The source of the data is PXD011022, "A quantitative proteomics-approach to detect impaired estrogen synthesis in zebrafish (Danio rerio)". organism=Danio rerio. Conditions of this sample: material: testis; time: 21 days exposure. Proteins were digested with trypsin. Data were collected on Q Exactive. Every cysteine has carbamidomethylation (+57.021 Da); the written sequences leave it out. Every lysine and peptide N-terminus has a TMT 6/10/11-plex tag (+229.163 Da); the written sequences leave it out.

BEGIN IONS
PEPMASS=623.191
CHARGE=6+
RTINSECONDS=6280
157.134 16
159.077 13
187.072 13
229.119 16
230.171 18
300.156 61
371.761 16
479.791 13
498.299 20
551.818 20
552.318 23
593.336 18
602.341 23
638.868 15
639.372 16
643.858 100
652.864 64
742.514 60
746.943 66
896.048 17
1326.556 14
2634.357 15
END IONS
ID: KEGNASGTTLLDALDAILPPSRPTDKPLR
Conf.: toss-up, 60%
Precursor neutral mass: 3733.102 Da
Peak annotations: int. AS (159.077), int. EG (187.072), int. LD (229.119), whole tag (230.171), int. LDA (300.156), y4++ (371.761), b5++ (479.791), y11+++ (498.299), b7++ (551.818), b7++ isotope (552.318), b8-H2O++ (593.336), b8++ (602.341), b9-H2O++ (643.858), b9++ (652.864), y4 (742.514), y11++ (746.943)